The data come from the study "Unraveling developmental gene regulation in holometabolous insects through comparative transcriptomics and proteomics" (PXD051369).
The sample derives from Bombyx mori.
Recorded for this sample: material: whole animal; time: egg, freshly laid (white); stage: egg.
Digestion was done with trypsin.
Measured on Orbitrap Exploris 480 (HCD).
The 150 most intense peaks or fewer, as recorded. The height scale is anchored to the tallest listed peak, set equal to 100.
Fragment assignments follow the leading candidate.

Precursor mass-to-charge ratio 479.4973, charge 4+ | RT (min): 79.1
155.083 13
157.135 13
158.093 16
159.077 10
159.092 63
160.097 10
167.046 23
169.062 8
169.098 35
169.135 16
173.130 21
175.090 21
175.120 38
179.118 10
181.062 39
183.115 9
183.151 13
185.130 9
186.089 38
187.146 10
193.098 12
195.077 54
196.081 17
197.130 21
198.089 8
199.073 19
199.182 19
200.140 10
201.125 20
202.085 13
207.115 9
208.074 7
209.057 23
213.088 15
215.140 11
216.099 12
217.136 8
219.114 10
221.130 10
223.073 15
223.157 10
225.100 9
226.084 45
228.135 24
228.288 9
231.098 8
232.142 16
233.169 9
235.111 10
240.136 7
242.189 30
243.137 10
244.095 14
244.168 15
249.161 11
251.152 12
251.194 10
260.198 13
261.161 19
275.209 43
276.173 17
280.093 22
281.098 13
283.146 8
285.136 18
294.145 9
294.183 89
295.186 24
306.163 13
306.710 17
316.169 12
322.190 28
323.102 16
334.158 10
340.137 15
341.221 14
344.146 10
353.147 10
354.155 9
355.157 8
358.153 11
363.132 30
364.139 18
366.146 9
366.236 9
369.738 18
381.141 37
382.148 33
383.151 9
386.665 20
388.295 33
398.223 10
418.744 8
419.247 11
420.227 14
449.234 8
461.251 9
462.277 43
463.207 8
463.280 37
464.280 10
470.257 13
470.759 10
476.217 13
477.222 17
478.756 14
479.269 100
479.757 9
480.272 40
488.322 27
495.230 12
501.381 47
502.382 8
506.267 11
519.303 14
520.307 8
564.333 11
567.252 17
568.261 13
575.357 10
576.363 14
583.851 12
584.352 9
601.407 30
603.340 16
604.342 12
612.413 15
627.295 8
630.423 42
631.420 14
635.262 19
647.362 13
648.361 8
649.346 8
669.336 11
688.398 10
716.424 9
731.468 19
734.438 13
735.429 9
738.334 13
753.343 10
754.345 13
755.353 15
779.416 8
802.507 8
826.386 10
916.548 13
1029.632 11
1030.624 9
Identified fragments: 275.21 (y(2) +KK), 388.30 (y(3) +L), 501.38 (y(4) +L), 251.19 (y(4)^2), 630.42 (y(5) +E), 731.47 (y(6) +T), 366.24 (y(6)^2), 802.51 (y(7) +A), 916.55 (y(8) +N), 1029.63 (y(9) +L), 583.85 (y(10)^2 +H), 779.42 (y(13)^2 +EDF), 244.10 (b(2) +EN), 612.41 (y(5)-H2O), 306.71 (y(5)-H2O^2), 226.08 (b(2)-H2O), 755.35 (b(13)-H2O^2), 216.10 (a(2)), 502.38 (y(4)+i), 584.35 (y(10)^2+i)
Assignment: ENNEDFHLNATELLKK
Probability: 99%
PTMs: none
Monoisotopic mass: 1913.9483 Da
Precursor mass error: +6.1 ppm
Matched intensity: 15%
Taxon: Bombyx mori
Measured neutral mass: 1913.960 Da
Order not fixed by the main ion series: E1-N2, E4-F6